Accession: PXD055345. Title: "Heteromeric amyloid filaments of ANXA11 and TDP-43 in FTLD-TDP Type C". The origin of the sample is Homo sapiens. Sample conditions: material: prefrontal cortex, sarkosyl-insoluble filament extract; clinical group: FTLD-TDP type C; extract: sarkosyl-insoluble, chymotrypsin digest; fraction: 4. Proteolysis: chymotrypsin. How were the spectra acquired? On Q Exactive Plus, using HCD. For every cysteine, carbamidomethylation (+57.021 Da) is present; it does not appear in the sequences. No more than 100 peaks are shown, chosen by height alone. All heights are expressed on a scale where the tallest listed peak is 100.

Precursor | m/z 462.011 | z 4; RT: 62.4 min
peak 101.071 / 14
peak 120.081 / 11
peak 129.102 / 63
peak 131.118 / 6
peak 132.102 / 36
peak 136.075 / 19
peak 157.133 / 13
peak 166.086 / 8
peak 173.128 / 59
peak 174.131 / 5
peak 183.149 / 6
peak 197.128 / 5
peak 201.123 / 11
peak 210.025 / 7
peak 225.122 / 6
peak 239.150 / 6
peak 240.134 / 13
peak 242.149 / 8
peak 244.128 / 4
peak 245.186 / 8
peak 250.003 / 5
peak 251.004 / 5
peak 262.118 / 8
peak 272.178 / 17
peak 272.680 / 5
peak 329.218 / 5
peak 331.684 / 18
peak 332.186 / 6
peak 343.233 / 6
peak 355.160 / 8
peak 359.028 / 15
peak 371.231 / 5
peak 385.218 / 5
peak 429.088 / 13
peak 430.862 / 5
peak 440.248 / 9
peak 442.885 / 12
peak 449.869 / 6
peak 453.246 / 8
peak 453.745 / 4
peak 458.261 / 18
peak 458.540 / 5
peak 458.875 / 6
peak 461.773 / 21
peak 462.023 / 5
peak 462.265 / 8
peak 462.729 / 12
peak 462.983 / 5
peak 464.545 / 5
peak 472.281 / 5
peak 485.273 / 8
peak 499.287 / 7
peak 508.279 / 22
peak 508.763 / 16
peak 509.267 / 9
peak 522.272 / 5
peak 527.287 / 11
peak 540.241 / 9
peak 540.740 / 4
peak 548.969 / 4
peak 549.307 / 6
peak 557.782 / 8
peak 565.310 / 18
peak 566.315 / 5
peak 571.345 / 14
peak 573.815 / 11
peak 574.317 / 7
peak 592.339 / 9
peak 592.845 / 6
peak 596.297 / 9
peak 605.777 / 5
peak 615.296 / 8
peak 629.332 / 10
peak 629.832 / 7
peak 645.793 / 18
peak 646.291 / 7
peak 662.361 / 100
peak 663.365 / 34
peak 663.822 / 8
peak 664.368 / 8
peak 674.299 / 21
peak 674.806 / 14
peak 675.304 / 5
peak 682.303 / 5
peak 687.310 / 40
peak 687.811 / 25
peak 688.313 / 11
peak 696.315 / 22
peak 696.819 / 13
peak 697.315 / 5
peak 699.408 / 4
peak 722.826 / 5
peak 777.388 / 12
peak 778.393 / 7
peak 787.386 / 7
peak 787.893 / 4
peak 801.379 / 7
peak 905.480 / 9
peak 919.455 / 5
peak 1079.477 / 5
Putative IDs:
* SLKEIQLQKDPGYRGL: confident, 99%
Modified residues: none
Formula: C82H137N23O25
Calculated mass: 1844.0156 Da
Matched intensity: 46%
Backbone bonds with an ion: 10 of 15
From protein: Cyclin-dependent kinase 18 (CDK18, Q07002)
Protein's organism: Homo sapiens
Residues whose order the peaks leave open: S1-L2, L7-Q8, G12-G15
Peak labels: y6+ 662.36, a2+ 173.13, y1+ 132.10, y6+ M+1 663.37, imm. Y 136.08, b4+ 458.26, y5+ 565.31, y6++ 331.68, y9-NH3++ 508.76, imm. Q 101.07, b5+ 571.35, y7+ 777.39, b2+ 201.12, y10++ 573.82, y11-NH3++ 629.33, y8+ 905.48, b4-H2O+ 440.25, y9-NH3++ M+1 509.27, b10++ 592.34, int. LQKD 485.27, int. IQ 242.15, y6+ M+2 664.37, y8++ 453.25, int. KEIQ 499.29, y10++ M+1 574.32, y7+ M+1 778.39, y11-NH3++ M+1 629.83, y14+++ M+1 549.31, b10++ M+1 592.85, y6++ M+1 332.19, a2+ M+1 174.13, b3+ 329.22, y5+ M+1 566.32, int. LKE 371.23, y14+++ 548.97, int. KD 244.13, y8++ M+1 453.75, b6+ 699.41